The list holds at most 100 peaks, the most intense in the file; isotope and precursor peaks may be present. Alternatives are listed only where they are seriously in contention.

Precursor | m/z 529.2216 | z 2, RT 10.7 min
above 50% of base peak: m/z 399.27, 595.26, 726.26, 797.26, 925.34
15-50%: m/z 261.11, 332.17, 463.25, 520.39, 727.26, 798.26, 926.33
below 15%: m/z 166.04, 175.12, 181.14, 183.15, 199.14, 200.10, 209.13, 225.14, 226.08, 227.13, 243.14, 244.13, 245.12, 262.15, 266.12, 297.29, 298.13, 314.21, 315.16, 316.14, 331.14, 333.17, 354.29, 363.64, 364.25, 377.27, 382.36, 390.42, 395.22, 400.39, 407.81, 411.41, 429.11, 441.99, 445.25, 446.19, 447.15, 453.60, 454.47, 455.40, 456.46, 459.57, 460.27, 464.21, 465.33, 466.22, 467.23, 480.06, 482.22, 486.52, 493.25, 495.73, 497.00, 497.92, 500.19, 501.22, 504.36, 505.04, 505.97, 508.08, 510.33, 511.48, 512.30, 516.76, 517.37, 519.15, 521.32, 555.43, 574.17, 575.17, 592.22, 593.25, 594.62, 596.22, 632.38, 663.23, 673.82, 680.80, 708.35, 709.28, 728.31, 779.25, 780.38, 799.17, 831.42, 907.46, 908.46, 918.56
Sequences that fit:
1. HQEAEMAQN, probability 0.99
Mods: none | Mass error: -0.8 ppm | Share of listed intensity explained: 83% | Backbone bonds with an ion: 6 of 8 | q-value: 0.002 | Stretches of unproven order: H1-E3
Peak labels:
ion	m/z
b(8)	925.34
b(6)	726.26
b(7)^2+	399.27
b(7)	797.26
b(5)	595.26
b(8) isotope	926.33
y(4)	463.25
b(6) isotope	727.26
precursor-H2O^2+	520.39
b(7) isotope	798.26
y(3)	332.17
y(2)	261.11
y(2)-NH3	244.13
b(5) isotope	596.22
y(2)-H2O	243.14
y(3)-NH3	315.16
b(4)	466.22
y(4)-NH3	446.19
b(6)^2+	363.64
y(4) isotope	464.21
y(5)	592.22
b(3)	395.22
y(6)	663.23
b(4) isotope	467.23
y(4)-NH3 isotope	447.15
y(5) isotope	593.25

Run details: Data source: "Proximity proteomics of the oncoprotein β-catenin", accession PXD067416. The sample was taken from Homo sapiens. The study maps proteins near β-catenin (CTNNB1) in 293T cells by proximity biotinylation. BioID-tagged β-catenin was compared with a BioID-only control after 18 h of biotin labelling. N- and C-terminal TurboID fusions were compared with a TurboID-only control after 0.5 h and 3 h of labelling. The sample: strain: HEK293T; material: cells, streptavidin pull-down of biotinylated proteins; genotype: BioID-CTNNB1 fusion, transient; treatment: biotin; dose: 50 µM biotin; time: 18 h biotin labelling; medium: DMEM with 10% fetal bovine serum. enzyme=trypsin. MS instrument: LTQ Orbitrap Velos | fragmentation: CID. Expect fragment mass errors of up to 0.5 m/z.